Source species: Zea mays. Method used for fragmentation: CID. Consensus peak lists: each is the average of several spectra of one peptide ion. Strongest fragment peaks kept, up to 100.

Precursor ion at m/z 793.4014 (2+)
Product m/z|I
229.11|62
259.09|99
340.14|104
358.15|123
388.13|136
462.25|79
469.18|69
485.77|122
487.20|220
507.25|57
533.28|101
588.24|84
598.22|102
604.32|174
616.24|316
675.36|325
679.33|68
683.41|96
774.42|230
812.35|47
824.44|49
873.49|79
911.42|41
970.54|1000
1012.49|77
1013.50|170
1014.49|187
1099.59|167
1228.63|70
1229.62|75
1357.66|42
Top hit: EVEEEPVVAAASEVK - secure, 99%
PTMs: none
Explained intensity: 86%
Cleavages seen: 10 of 14
Order not fixed by the main ion series: E1-V2, S12-K15
Annotated peaks: 970.54 is y10, 675.36 is y7, 616.24 is b5, 774.42 is y8, 487.20 is b4, 604.32 is y6, 1099.59 is y11, 388.13 is internal-EEE, 358.15 is b3, 485.77 is y10++, 340.14 is b3-H2O, 598.22 is b5-H2O, 533.28 is y5, 259.09 is internal-EE, 588.24 is a5, 873.49 is y9, 462.25 is y4, 1229.62 is y12 isotope, 1228.63 is y12, 469.18 is b4-H2O, 679.33 is y13++, 229.11 is b2, 812.35 is b7, 1357.66 is y13, 911.42 is b8